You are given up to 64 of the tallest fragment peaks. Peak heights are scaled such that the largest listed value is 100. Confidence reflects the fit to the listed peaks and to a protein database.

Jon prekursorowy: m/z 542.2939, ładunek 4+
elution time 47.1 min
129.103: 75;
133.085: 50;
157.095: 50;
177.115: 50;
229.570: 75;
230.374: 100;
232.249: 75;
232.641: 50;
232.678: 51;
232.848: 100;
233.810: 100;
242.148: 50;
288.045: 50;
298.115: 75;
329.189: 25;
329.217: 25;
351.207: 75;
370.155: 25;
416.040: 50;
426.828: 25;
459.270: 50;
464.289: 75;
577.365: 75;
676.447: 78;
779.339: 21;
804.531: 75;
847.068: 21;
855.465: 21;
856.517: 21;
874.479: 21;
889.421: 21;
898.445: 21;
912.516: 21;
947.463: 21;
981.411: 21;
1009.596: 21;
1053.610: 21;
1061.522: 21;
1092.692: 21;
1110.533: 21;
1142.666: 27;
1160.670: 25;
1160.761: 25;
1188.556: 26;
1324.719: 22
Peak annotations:
351.207: y3
464.289: y4
577.365: y5
676.447: y6
1160.670: y10
157.095: b2
1142.666: y10-H2O
129.103: a2
Peptide: GVAGAGVISMYDQLQVILFGK
Confidence in the match: 0.90
Not ruled out: nothing close
Chemical formula: C99H160N24O28S | Calculated mass: 2165.1555 Da | Mass error: -4.1 ppm | Intensity explained: 24% | Backbone bonds with an ion: 6 of 20

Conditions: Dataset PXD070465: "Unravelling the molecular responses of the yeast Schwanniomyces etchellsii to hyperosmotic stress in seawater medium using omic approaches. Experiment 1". Sample conditions: organism: Schwanniomyces etchellsii; strain: CECT 11406; material: yeast cells. The digestion used trypsin. The mass spectrometer was TripleTOF 6600+.